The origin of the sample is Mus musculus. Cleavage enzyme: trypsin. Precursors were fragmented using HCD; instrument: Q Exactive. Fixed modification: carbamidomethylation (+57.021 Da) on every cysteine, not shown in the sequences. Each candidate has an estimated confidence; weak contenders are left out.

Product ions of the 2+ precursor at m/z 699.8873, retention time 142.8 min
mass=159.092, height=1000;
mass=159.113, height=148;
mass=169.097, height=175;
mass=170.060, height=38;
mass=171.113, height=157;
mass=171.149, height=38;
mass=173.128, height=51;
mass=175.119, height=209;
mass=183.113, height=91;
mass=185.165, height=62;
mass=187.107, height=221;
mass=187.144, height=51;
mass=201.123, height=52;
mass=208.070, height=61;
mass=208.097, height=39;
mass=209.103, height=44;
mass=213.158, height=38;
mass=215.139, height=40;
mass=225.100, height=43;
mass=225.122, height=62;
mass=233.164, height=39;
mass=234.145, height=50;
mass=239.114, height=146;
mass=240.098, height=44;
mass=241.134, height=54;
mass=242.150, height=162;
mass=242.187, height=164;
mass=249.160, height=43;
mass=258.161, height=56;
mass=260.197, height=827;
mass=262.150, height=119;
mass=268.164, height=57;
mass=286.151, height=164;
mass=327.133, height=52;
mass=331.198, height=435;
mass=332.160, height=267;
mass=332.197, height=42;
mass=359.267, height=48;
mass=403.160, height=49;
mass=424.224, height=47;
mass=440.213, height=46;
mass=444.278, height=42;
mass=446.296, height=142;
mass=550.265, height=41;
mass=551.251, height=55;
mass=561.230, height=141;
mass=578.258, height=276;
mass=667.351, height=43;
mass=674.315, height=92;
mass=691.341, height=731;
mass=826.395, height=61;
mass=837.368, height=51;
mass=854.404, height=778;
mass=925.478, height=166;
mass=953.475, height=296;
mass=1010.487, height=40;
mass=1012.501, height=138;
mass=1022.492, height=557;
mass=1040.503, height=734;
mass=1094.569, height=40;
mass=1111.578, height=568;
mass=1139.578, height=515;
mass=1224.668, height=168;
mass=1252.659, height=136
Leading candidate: (fo)-TRYEIYVSVLK
How sure: more likely than not, 70%
Also possible: T(fo)RYEIYVSVLK (less likely, 10%)
Observed mass: 1397.760 Da
What each peak is (first sequence):
mass=159.092, height=1000 <unknown>;
mass=159.113, height=148 <internal-VS-CO>;
mass=169.097, height=175 <internal-VS-H2O>;
mass=170.060, height=38 <unknown>;
mass=171.113, height=157 <unknown>;
mass=171.149, height=38 <unknown>;
mass=173.128, height=51 <unknown>;
mass=175.119, height=209 <unknown>;
mass=183.113, height=91 <unknown>;
mass=185.165, height=62 <internal-VL-CO>;
mass=187.107, height=221 <internal-VS>;
mass=187.144, height=51 <unknown>;
mass=201.123, height=52 <unknown>;
mass=208.070, height=61 <unknown>;
mass=208.097, height=39 <unknown>;
mass=209.103, height=44 <unknown>;
mass=213.158, height=38 <internal-VL>;
mass=215.139, height=40 <unknown>;
mass=225.100, height=43 <unknown>;
mass=225.122, height=62 <unknown>;
mass=233.164, height=39 <unknown>;
mass=234.145, height=50 <unknown>;
mass=239.114, height=146 <unknown>;
mass=240.098, height=44 <unknown>;
mass=241.134, height=54 <unknown>;
mass=242.150, height=162 <unknown>;
mass=242.187, height=164 <y2-H2O>;
mass=249.160, height=43 <unknown>;
mass=258.161, height=56 <unknown>;
mass=260.197, height=827 <y2>;
mass=262.150, height=119 <unknown>;
mass=268.164, height=57 <unknown>;
mass=286.151, height=164 <b2>;
mass=327.133, height=52 <unknown>;
mass=331.198, height=435 <unknown>;
mass=332.160, height=267 <unknown>;
mass=332.197, height=42 <unknown>;
mass=359.267, height=48 <y3>;
mass=403.160, height=49 <unknown>;
mass=424.224, height=47 <unknown>;
mass=440.213, height=46 <unknown>;
mass=444.278, height=42 <unknown>;
mass=446.296, height=142 <y4>;
mass=550.265, height=41 <a4>;
mass=551.251, height=55 <unknown>;
mass=561.230, height=141 <b4-NH3>;
mass=578.258, height=276 <b4>;
mass=667.351, height=43 <unknown>;
mass=674.315, height=92 <b5-NH3>;
mass=691.341, height=731 <b5>;
mass=826.395, height=61 <unknown>;
mass=837.368, height=51 <unknown>;
mass=854.404, height=778 <b6>;
mass=925.478, height=166 <a7>;
mass=953.475, height=296 <b7>;
mass=1010.487, height=40 <unknown>;
mass=1012.501, height=138 <unknown>;
mass=1022.492, height=557 <b8-H2O>;
mass=1040.503, height=734 <b8>;
mass=1094.569, height=40 <unknown>;
mass=1111.578, height=568 <a9>;
mass=1139.578, height=515 <b9>;
mass=1224.668, height=168 <a10>;
mass=1252.659, height=136 <b10>